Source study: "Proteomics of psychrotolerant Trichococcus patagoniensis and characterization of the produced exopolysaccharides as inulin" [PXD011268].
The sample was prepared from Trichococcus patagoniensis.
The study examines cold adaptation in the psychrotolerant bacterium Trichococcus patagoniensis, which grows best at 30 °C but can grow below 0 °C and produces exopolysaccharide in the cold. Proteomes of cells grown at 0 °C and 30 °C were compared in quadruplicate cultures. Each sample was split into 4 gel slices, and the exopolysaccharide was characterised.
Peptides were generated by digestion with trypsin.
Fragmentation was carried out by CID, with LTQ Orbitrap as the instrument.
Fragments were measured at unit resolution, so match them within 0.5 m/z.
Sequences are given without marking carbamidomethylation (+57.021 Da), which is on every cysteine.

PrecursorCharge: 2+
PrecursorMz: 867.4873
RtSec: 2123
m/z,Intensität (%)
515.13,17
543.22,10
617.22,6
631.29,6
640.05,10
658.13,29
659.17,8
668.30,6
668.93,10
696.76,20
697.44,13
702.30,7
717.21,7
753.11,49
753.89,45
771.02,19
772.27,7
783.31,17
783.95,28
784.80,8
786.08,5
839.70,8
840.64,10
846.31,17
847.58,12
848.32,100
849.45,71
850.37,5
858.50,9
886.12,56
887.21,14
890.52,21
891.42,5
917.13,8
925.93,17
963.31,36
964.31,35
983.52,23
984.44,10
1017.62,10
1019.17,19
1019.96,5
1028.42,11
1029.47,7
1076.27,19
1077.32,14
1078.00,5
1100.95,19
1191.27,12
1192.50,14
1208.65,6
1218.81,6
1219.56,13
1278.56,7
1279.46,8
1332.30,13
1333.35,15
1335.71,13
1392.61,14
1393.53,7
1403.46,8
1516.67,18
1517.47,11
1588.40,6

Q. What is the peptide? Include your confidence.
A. LDIGGSDIDPHVIAIAK - strong

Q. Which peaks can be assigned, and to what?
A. y5 515.13; b6 543.22; b7-18 640.05; b7 658.13; b7 iso1 659.17; y13^2 668.30; y14^2 696.76; b14^2 702.30; y15^2 or b8-18 753.11; b8 771.02; y8 848.32; precursor-18^2 858.50; b9 886.12; b9 iso1 887.21; y9 963.31; y10 1076.27; y10 iso1 1077.32; y11 or a12 1191.27; b12 1219.56; y12 1278.56; b13 1332.30; y13 1335.71; y14 1392.61; y14 iso1 1393.53; b14 1403.46; b15 1516.67; b15 iso1 1517.47

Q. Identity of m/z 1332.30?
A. The m/z 1332.30 peak is b13, meaning the first 13 residues (LDIGGSDIDPHVI), charge 1+.

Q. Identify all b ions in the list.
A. b6, b7, b8, b9, b12, b13, b14 and b15.

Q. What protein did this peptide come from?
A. Putative N6-adenine-specific DNA methylase (C8U37_10954, A0A2T5IKE1), residues 253 to 269.